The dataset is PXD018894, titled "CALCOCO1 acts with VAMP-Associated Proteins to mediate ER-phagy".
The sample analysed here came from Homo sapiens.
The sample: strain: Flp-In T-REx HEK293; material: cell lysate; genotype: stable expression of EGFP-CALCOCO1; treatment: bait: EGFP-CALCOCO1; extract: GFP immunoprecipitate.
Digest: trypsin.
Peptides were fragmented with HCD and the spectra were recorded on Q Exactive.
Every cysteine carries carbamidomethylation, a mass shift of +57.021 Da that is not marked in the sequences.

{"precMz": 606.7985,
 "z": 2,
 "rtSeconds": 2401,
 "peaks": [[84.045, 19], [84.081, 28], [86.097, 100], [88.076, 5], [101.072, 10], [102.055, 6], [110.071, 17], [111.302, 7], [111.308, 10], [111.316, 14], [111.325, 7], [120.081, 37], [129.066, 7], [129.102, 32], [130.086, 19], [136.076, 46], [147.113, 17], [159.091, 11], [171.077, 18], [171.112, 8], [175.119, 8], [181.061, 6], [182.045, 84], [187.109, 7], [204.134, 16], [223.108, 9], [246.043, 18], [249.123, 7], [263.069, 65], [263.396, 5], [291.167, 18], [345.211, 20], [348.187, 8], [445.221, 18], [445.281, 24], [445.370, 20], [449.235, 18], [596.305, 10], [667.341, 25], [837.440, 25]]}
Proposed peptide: DM(+15.99)IGIAFTGSGK 99%
Molecular formula: C52H85N13O18S; Theoretical neutral mass: 1211.5856 Da; Cleavages seen: 9 of 11; Measured neutral mass: 1211.582 Da; Order taken from the database: D1-M2, G4-I5
Marked peaks: 147.11 (y1), 204.13 (y2), 291.17 (y3), 348.19 (y4), 449.24 (y5), 596.31 (y6), 667.34 (y7), 837.44 (y9), 263.07 (b2), 129.10 (y1-H2O), 130.09 (y1-NH3), 187.11 (y2-NH3), 171.11 (IG internal), 249.12 (FT internal), 84.08 (imm. K-NH3), 86.10 (imm. L/I), 120.08 (imm. F)